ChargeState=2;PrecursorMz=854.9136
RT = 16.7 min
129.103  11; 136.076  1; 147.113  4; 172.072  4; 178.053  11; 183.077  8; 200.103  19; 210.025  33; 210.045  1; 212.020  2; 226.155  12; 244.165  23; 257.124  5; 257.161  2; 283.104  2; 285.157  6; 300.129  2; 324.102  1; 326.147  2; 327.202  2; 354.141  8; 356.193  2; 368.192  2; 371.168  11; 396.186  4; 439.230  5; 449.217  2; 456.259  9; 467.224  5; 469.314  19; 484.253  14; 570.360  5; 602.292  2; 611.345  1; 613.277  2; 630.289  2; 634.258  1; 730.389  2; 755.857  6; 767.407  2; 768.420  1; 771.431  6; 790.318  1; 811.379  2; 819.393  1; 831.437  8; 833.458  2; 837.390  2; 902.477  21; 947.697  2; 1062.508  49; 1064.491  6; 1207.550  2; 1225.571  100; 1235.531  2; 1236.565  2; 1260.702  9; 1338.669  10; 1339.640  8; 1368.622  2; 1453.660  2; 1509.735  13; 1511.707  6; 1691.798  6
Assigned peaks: 147.11 = y1 +K; 244.17 = y2 +P; 469.31 = y4 +PK; 570.36 = y5 +T; 730.39 = y6 +C(+57.02); 831.44 = y7 +T; 902.48 = y8 +A; 1062.51 = y9 +C(+57.02); 1225.57 = y10 +Y; 1338.67 = y11 +I; 1509.74 = y13 +GN; 819.39 = y14++ +Q; 200.10 = b2 +AQ; 257.12 = b3 +G; 371.17 = b4 +N; 484.25 = b5 +I; 129.10 = y1-H2O; 226.16 = y2-H2O; 1207.55 = y10-H2O; 183.08 = b2-NH3; 354.14 = b4-NH3; 467.22 = b5-NH3; 630.29 = b6-NH3; 790.32 = b7-NH3; 456.26 = a5; 172.07 = internal-GN; 285.16 = internal-GNI; 300.13 = internal-QGN; 324.10 = internal-YC(+57.02); 327.20 = internal-TPK; 136.08 = imm. Y
Sequence: AQGNIYC(+57.02)ATC(+57.02)TPKPK - 0.99
Mods: carbamidomethylation on C7 and carbamidomethylation on C10 | Elemental formula: C72H117N21O23S2 | Theoretical neutral mass: 1707.8073 Da | Error: +3.1 ppm | Intensity explained: 73% | Backbone bonds with an ion: 13 of 14 | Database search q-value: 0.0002 | Protein: LIM domain containing protein (ACA1_125280, L8GNN8) | Position in protein: 48-62 | Taxon: Acanthamoeba castellanii | Precursor neutral mass: 1707.813 Da | Order not shown by the fragments: P12-K13

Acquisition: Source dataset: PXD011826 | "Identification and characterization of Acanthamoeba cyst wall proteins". This sample is of Acanthamoeba castellanii str. Neff origin. Sample details: strain: Neff; material: purified mature cyst walls. Peptides were generated by digestion with trypsin.